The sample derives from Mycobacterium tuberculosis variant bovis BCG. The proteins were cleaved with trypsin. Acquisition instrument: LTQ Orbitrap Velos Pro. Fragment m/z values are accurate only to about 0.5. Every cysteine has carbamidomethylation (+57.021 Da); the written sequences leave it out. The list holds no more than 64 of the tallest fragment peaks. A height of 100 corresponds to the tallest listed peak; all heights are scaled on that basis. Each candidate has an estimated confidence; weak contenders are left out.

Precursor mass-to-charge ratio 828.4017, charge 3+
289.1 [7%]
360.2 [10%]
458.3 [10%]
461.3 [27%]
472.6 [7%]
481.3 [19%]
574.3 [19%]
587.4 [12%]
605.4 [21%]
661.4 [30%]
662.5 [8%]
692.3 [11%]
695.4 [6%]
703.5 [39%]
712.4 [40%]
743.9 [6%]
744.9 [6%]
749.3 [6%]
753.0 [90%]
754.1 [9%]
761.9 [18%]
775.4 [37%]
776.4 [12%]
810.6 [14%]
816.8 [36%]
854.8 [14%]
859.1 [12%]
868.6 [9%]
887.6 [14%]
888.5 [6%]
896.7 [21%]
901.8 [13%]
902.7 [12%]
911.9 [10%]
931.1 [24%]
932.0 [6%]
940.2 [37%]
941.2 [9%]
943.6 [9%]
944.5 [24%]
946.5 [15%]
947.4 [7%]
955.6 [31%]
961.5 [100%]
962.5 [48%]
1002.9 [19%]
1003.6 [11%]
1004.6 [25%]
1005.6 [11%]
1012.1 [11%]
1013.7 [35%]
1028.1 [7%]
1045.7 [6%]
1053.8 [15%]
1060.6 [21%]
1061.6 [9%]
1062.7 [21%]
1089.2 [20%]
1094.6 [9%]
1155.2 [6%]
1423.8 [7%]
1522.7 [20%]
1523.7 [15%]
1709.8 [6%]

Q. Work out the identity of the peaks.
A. y8 at 961.5 | b15-H2O²⁺ at 753.0 | y8 M+1 at 962.5 | b14²⁺ at 712.4 | b14-H2O²⁺ at 703.5 | y17²⁺ at 940.2 | y7 at 775.4 | y18²⁺ at 1013.7 | b18²⁺ at 955.6 | y6 at 661.4 | y4 at 461.3 | y18-H2O²⁺ at 1004.6 | y17-H2O²⁺ at 931.1 | y8-NH3 at 944.5 | b6 at 605.4 | b20²⁺ at 1062.7 | y16²⁺ at 896.7 | y9 at 1060.6 | b15 at 1522.7 | b21-H2O²⁺ at 1089.2 | y8²⁺ at 481.3 | b19-H2O²⁺ at 1002.9 | y5 at 574.3 | b15²⁺ at 761.9 | b18-H2O²⁺ at 946.5 | b15 M+1 at 1523.7 | y16-H2O²⁺ at 887.6 | b16²⁺ at 854.8 | y14-H2O²⁺ at 810.6 | y15-H2O²⁺ at 859.1 | y7 M+1 at 776.4 | b7 at 692.3 | b19²⁺ at 1012.1 | b5 at 458.3 | y3 at 360.2 | b17²⁺ at 911.9 | y9 M+1 at 1061.6 | b11 at 1094.6 | y8-H2O at 943.6 | y6 M+1 at 662.5 | b14 at 1423.8 | y2 at 289.1 | b22²⁺ at 1155.2 | b8 at 749.3 | y12²⁺ at 695.4

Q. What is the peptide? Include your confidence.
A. TDGALFSGPTFNNTVWNSLTANR (99%)